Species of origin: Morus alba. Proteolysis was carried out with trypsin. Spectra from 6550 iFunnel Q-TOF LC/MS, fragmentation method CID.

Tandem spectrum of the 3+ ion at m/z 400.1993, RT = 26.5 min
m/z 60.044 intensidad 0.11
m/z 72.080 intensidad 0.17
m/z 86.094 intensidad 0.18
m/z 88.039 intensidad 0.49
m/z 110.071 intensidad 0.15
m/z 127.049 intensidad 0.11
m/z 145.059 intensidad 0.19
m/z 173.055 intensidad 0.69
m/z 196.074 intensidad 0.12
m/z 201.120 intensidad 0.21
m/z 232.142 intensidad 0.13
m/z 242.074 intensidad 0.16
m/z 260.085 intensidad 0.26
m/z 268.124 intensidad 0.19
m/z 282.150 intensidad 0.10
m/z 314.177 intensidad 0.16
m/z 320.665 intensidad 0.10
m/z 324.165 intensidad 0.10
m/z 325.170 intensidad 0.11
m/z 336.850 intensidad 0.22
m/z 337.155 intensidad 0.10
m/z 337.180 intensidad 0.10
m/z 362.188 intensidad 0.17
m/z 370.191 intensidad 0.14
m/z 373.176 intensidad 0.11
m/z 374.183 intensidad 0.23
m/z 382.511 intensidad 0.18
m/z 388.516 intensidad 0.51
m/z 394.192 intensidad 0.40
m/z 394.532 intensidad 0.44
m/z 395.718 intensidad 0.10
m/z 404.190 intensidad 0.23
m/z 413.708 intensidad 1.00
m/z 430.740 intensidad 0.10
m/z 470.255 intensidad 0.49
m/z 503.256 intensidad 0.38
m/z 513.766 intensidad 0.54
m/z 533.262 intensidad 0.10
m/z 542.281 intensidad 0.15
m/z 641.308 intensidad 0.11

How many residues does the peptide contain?
12 residues in total.

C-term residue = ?
That is arginine (R).

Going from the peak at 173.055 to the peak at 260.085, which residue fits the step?
The spacing of 87.030 matches serine (S), whose residue mass is 87.032.

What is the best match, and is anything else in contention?
DGSLSVHVGDGR (99%)

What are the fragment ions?
m/z 60.044: Imm-S
m/z 72.080: Imm-V
m/z 86.094: Imm-L/I
m/z 88.039: a1+
m/z 110.071: Imm-H
m/z 145.059: a2+
m/z 173.055: b2+
m/z 232.142: y2+
m/z 242.074: b3-H2O+
m/z 260.085: b3+
m/z 320.665: y6++
m/z 324.165: int. SVH
m/z 370.191: y7++
m/z 373.176: b4+
m/z 394.192: precursor-H2O+++
m/z 404.190: y4+
m/z 413.708: y8++
m/z 470.255: y9++
m/z 503.256: y5+
m/z 513.766: y10++
m/z 542.281: y11++

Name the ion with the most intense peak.
m/z 413.708 is identified as y8++, representing the last 8 residues (SVHVGDGR), charge 2+.